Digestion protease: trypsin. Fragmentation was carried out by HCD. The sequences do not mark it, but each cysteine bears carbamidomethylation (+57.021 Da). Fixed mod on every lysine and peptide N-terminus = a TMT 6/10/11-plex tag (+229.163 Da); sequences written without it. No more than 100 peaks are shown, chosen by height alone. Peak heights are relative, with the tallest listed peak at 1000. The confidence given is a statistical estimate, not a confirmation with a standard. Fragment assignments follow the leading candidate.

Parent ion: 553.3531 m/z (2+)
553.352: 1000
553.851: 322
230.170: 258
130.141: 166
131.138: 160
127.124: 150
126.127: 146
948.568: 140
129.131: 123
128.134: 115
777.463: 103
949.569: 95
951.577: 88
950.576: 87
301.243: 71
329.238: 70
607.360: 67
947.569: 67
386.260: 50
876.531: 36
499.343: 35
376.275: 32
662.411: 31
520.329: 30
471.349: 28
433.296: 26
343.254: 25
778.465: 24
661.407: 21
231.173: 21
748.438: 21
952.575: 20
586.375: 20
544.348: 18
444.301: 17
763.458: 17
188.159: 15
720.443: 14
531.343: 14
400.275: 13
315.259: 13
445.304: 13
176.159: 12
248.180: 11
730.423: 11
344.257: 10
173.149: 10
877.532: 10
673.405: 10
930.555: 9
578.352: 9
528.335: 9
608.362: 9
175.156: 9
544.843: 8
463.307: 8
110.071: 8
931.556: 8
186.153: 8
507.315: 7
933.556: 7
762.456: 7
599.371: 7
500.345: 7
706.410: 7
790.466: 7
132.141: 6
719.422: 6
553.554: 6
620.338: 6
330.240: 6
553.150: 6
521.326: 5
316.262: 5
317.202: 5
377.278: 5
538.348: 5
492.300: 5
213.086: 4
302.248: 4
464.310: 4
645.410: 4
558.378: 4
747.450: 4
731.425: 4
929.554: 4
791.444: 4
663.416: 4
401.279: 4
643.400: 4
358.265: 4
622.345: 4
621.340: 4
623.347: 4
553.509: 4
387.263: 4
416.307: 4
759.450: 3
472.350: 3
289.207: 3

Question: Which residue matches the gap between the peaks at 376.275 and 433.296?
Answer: The residue matching the gap of 57.021 is glycine (G), residue mass 57.021.

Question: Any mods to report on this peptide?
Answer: No, none.

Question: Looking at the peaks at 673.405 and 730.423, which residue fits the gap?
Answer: The interval measures 57.018 and matches glycine (G), residue mass 57.021.

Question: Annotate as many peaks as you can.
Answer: 376.275 y1, 433.296 y2, 520.329 y3, 607.360 y4, 720.443 y5, 777.463 y6, 329.238 b1, 386.260 b2, 499.343 b3, 586.375 b4, 673.405 b5, 730.423 b6, 759.450 y6-H2O, 301.243 a1, 358.265 a2, 471.349 a3, 558.378 a4, 645.410 a5, 544.348 precursor-H2O^2, 544.843 precursor-NH3^2, 553.352 precursor^2, 230.170 tag ion, 126.127 reporter ion, 127.124 reporter ion, 128.134 reporter ion, 129.131 reporter ion, 130.141 reporter ion, 131.138 reporter ion, 132.141 reporter ion iso1, 231.173 tag ion iso1, 302.248 a1 iso1, 330.240 b1 iso1, 377.278 y1 iso1, 387.263 b2 iso1, 472.350 a3 iso1, 500.345 b3 iso1, 553.851 precursor^2 iso1, 608.362 y4 iso1, 731.425 b6 iso1, 778.465 y6 iso1

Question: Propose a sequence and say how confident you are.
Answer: VGISSGK
Certainty: 99%
Other contenders: n/a